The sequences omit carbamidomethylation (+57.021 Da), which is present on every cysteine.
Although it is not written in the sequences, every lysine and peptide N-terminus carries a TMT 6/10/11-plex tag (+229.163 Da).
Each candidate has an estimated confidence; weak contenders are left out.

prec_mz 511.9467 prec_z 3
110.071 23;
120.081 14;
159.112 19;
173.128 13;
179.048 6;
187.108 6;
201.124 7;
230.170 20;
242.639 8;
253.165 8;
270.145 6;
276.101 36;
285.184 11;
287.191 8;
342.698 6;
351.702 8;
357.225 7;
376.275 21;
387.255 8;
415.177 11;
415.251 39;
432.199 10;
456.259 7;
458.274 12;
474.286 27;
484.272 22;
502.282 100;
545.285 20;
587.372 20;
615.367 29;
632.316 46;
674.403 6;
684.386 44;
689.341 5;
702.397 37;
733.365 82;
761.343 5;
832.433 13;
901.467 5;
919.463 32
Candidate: GQSISVTSIRPC 99%
Elemental formula: C61[13C]4H113N18[15N]O21S | Precursor error: -0.1 ppm | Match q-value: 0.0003 | Protein's organism: Homo sapiens
Fragment annotation:
159.11: int. SV-CO
173.13: int. SI-CO
179.05: y1
187.11: int. SV
201.12: int. SI
230.17: cleaved tag
276.10: y2
287.19: b1
357.23: int. SIR
387.26: a2
415.18: y3-NH3
415.25: b2
432.20: y3
458.27: int. TSIR
474.29: a3
484.27: b3-H2O
502.28: b3
545.29: y4
587.37: a4
615.37: b4
632.32: y5
674.40: a5
684.39: b5-H2O
702.40: b5
733.37: y6
832.43: y7
919.46: y8

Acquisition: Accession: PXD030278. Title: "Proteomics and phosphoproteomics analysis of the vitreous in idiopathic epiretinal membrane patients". Sample species: Homo sapiens. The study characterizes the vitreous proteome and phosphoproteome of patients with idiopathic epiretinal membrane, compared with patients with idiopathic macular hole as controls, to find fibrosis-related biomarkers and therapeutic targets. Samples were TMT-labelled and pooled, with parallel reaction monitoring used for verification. Recorded for this sample: material: vitreous humor. Digestion of the proteins employed trypsin. How were the spectra acquired? On Orbitrap Exploris 480, using HCD.